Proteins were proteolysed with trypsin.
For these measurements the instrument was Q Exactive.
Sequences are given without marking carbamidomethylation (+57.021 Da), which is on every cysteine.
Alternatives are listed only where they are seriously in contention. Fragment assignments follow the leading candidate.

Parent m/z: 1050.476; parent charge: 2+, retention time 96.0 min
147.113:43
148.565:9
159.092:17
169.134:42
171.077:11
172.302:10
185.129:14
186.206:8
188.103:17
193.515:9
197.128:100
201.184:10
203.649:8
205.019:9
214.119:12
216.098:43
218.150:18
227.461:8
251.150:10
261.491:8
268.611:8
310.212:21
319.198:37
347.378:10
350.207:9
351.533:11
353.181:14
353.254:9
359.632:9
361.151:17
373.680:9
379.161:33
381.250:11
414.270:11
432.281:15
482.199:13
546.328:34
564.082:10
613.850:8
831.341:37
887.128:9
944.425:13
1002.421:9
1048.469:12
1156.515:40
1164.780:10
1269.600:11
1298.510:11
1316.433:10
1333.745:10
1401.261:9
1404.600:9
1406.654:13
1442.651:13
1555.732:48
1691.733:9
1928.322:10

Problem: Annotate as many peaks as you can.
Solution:
ion	m/z
y1	147.113
W immonium	159.092
a2	188.103
b2	216.098
y2	218.150
y3	319.198
b3-H2O	361.151
b3	379.161
y4-H2O	414.270
y4	432.281
b6	831.341
b7	944.425
y10	1156.515
y11	1269.600
y12	1406.654

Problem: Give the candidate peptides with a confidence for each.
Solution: NTYWEHIFDDTMDLTAK
Match confidence: almost certain, 99%